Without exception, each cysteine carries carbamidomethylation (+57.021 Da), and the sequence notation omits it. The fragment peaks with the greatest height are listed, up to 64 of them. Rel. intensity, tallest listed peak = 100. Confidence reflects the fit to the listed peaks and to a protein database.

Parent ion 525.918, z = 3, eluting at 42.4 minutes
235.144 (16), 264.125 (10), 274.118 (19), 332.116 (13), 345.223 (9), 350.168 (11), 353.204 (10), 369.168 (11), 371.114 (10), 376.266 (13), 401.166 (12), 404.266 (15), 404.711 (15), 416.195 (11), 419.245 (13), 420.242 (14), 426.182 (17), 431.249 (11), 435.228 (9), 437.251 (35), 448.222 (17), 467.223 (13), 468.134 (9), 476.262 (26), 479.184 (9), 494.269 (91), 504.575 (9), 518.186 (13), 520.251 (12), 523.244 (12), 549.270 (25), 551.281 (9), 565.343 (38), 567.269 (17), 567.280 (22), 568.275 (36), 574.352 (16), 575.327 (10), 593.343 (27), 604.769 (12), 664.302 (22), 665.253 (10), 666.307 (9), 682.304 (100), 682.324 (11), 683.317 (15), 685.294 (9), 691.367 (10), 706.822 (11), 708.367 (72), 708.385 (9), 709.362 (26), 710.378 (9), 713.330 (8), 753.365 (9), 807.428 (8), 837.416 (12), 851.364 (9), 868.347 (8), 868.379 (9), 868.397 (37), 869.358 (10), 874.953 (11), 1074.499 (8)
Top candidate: HIVSGVDWDTDFGK [probable]
Elemental formula: C71H102N18O23
Matched intensity: 50%
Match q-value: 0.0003
Observed mass: 1574.732 Da
Residues the ladder does not order: H1-S4, T10-K14
Peak labels:
y_6+ 682.304
b_5+ 494.269
b_7+ 708.367
a_6+ 565.343
b_4+ 437.251
b_6+ 593.343
b_5-H2O+ 476.262
y_5-H2O+ 549.270
y_5+ 567.280
y_6-H2O+ 664.302
y_7-NH3++ 426.182
y_4-H2O+ 448.222
b_4-H2O+ 419.245
DWDT internal 518.186
precursor-NH3+++ 520.251
y_11-H2O++ 604.769
b_6-H2O+ 575.327
y_7-NH3+ 851.364
y_7+ 868.379

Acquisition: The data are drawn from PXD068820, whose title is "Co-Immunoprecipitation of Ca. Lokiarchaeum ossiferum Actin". The sample derives from Candidatus Lokiarchaeum ossiferum. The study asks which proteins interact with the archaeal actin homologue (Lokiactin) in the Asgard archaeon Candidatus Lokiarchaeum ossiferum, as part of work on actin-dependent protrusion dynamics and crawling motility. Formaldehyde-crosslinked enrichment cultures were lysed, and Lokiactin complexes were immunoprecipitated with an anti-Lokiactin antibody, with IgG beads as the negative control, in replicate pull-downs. Conditions of this sample: material: formaldehyde-crosslinked cell lysate; treatment: anti-Lokiactin antibody pull-down; extract: immunoprecipitation, on-bead digest. The peptides result from digestion with trypsin. What were the spectra measured on? timsTOF HT.